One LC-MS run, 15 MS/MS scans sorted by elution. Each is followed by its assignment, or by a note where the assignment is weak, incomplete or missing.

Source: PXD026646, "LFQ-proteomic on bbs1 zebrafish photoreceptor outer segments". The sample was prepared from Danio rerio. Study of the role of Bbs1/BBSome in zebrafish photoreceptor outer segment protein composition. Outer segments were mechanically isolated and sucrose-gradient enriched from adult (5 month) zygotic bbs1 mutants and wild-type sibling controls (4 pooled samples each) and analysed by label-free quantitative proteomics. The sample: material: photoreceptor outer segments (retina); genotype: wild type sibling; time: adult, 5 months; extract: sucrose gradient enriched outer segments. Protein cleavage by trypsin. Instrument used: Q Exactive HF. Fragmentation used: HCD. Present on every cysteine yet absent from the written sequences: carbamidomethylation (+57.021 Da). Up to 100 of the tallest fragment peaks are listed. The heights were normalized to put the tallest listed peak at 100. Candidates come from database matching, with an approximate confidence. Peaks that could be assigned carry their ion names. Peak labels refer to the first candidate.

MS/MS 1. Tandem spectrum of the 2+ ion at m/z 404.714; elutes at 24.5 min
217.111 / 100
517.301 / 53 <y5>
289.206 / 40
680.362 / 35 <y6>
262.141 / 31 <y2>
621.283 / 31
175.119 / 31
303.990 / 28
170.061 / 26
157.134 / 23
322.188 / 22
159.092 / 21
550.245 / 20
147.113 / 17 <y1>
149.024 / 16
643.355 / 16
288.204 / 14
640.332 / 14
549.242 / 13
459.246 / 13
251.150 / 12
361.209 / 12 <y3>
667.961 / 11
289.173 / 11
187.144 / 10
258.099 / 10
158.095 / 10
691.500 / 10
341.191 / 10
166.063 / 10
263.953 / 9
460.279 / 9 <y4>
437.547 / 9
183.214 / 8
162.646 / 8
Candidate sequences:
#1 GAYGVVDK (confidence 99%)

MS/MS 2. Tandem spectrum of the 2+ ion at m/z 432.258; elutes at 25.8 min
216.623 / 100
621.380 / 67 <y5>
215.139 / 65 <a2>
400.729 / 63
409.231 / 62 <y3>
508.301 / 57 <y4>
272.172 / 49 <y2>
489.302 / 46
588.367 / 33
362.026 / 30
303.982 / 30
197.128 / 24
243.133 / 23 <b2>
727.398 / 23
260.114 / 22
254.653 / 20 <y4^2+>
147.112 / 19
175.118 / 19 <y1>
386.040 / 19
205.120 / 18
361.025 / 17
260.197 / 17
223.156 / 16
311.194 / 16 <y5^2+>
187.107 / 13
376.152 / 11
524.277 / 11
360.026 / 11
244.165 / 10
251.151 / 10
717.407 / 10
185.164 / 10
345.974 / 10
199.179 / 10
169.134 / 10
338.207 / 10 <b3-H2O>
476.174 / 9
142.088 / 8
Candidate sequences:
#1 EIIVHPR (confidence 98%)

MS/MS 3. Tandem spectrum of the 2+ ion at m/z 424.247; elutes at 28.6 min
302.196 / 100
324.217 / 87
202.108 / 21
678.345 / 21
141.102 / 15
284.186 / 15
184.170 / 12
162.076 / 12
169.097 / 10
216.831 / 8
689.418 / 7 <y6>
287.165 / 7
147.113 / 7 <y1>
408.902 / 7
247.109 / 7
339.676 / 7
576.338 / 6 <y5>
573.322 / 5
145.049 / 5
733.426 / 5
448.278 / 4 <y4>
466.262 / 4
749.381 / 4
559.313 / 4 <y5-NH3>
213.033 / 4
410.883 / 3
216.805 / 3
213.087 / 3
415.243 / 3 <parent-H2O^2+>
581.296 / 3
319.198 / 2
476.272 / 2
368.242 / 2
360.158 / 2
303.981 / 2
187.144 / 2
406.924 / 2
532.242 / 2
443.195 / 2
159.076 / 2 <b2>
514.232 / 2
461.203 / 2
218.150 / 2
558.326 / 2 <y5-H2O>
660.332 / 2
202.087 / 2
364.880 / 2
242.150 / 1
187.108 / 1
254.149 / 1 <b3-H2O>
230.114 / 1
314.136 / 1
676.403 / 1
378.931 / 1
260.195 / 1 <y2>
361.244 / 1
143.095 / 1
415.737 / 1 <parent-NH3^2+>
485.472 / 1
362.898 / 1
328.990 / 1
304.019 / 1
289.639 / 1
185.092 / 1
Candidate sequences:
#1 GTLQTSLK (confidence 90%)

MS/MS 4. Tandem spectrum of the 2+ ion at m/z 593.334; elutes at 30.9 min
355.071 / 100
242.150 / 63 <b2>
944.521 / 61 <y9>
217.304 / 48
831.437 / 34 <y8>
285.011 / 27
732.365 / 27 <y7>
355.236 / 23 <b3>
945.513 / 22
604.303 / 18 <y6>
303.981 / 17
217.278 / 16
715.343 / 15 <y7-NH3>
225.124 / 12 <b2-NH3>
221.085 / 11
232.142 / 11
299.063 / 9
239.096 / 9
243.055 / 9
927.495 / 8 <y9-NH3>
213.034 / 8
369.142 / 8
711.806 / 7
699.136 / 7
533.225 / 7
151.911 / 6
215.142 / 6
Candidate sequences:
#1 LQLVQNGQSAK (confidence 90%)

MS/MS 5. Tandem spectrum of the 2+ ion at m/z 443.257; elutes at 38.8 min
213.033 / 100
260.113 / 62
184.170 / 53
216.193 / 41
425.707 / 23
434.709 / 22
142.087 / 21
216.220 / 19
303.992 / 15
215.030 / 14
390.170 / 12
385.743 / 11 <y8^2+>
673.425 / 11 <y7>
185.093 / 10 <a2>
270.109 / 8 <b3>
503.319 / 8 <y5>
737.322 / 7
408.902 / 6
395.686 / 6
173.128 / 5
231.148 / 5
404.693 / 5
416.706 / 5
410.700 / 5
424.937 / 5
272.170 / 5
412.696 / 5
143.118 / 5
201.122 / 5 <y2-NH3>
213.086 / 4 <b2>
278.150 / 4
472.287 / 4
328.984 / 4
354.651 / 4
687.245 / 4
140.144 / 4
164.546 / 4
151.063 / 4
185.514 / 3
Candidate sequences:
#1 DPGLATIAK (confidence 90%)

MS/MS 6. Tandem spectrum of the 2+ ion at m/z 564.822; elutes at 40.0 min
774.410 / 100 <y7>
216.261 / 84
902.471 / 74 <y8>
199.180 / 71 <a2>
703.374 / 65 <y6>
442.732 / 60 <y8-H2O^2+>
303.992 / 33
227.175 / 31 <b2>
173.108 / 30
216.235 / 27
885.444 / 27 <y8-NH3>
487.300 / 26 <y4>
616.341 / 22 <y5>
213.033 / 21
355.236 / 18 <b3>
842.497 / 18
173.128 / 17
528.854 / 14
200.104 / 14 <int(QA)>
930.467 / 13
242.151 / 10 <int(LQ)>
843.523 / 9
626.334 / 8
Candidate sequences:
#1 LLQASEAQLR (confidence 99%)

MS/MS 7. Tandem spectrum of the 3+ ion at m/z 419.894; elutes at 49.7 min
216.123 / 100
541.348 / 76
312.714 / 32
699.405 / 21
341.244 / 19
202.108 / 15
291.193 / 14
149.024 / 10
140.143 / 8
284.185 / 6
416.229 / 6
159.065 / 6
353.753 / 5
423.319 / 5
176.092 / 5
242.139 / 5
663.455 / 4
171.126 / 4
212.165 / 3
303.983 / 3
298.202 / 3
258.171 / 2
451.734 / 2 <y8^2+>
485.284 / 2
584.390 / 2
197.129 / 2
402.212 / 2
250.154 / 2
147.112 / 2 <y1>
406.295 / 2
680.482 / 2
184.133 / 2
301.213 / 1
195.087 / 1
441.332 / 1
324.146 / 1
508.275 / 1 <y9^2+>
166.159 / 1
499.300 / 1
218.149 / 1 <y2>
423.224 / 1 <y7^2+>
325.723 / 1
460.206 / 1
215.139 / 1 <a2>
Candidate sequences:
#1 ELLGHMM[+15.9949]IVAK (confidence 45%)
#2 ELLGHM[+15.9949]MIVAK (confidence 45%)
Localization is not certain.

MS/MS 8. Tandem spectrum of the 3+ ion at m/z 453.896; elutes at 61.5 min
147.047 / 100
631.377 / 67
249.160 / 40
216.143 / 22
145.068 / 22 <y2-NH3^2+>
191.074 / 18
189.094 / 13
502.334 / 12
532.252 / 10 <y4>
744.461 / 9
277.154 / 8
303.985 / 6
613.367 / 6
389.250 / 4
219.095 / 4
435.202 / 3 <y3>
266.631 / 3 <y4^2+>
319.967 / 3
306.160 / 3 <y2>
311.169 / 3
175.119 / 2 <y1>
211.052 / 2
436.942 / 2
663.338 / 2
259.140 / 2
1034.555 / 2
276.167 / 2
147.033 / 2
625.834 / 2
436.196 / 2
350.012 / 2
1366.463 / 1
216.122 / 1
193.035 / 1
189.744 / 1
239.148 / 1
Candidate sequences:
#1 LTHELSFPEMR (confidence 90%)

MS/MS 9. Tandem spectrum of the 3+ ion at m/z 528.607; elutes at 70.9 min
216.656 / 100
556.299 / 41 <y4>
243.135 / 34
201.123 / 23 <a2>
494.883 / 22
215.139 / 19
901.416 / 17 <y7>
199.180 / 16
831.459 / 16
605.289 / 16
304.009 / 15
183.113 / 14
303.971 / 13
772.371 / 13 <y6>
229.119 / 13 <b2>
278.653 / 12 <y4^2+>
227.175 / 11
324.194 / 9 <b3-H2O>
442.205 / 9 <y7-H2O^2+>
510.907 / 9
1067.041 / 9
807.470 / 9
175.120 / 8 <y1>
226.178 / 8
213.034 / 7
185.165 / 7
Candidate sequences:
#1 EVIEVLETDPHFR (confidence 90%)

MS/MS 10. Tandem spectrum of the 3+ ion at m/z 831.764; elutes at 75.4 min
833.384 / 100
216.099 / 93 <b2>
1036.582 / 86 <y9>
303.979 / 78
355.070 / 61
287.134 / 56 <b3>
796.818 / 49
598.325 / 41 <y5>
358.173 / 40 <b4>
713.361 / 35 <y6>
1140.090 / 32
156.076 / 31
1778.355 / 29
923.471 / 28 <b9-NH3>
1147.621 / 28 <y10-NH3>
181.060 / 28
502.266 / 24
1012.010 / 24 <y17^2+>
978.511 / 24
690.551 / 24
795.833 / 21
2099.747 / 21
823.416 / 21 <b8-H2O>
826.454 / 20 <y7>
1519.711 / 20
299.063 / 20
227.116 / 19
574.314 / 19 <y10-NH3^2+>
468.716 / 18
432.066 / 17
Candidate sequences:
#1 SQAALLEQVQNM[+15.9949]QPLLDSNHIK (confidence 90%)

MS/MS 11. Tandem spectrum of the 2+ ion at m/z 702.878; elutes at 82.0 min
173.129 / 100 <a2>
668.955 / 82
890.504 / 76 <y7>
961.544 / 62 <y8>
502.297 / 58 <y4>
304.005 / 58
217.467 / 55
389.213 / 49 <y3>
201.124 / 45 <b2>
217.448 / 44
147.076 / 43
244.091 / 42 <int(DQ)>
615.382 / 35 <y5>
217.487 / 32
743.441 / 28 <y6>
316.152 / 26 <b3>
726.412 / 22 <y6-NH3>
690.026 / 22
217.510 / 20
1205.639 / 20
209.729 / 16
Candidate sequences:
#1 SLDQAFQILNQK (confidence 99%)

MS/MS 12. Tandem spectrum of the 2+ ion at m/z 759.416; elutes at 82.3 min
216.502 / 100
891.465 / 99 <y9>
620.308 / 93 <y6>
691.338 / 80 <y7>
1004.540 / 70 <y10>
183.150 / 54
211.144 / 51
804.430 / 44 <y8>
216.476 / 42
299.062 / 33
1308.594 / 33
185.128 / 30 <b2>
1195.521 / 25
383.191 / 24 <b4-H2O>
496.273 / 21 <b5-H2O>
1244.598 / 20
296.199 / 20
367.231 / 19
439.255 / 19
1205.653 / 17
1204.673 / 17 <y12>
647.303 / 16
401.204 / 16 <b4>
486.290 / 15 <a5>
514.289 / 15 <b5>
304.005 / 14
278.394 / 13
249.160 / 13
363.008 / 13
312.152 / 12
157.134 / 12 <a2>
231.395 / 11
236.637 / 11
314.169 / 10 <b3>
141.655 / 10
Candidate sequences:
#1 LAESLLSIAPSGMTK (confidence 99%)

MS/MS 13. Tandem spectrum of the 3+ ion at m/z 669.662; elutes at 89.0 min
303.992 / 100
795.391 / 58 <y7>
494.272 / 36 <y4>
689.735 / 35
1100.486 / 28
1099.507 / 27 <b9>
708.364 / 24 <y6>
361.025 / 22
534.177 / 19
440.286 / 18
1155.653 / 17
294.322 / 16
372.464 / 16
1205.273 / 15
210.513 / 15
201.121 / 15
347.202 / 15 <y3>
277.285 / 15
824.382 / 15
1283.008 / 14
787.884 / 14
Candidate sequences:
#1 TKEDYLGYEISDVFTAR (confidence 90%)

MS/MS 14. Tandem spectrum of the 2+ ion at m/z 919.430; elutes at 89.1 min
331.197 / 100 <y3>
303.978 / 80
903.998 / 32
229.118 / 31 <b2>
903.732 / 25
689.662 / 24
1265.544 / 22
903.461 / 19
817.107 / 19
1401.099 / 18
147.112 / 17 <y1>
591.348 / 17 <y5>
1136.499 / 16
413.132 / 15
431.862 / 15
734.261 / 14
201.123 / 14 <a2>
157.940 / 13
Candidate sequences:
#1 VESGSLEEDWDFLPSK (confidence 90%)

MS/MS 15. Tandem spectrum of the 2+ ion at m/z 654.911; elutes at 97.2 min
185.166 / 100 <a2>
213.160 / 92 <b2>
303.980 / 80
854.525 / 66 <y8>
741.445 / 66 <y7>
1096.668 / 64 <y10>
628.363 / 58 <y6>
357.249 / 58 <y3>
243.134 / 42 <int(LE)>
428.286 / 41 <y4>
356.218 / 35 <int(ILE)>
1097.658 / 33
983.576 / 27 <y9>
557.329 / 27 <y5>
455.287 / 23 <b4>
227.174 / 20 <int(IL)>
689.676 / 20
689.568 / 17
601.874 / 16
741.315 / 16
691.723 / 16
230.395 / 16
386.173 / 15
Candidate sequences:
#1 VILELIAEAPIK (confidence 99%)